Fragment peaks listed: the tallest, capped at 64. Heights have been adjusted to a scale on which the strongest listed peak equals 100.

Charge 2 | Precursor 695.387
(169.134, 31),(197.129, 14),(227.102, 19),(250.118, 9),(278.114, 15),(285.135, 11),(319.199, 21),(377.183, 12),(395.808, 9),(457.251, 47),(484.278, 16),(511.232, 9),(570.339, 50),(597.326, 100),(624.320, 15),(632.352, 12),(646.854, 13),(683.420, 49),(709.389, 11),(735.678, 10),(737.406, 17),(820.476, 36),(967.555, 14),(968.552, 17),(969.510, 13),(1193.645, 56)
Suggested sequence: PVPEFHLLPGQR
Confidence: 0.99
Mods: none
Chemical formula: C65H100N18O16
Calculated monoisotopic mass: 1388.7565 Da
Explained intensity: 74%
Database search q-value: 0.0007
Protein: Tyrosine-protein kinase Lyn (Lyn, P25911)
Location: 44-55
Protein's organism: Mus musculus
Observed mass: 1388.759 Da
Residues whose order the peaks leave open: P3-E4, P9-R12
Ions assigned: 169.134 is a2, 197.129 is b2, 227.102 is int. PE, 285.135 is int. FH, 457.251 is y4, 484.278 is y8^2, 511.232 is int. PEFH, 570.339 is y5, 597.326 is y10^2, 646.854 is y11^2, 683.420 is y6, 820.476 is y7, 967.555 is y8, 1193.645 is y10

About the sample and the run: The sample was taken from Mus musculus. Cleaved with trypsin. Measured on Orbitrap Exploris 480 (HCD).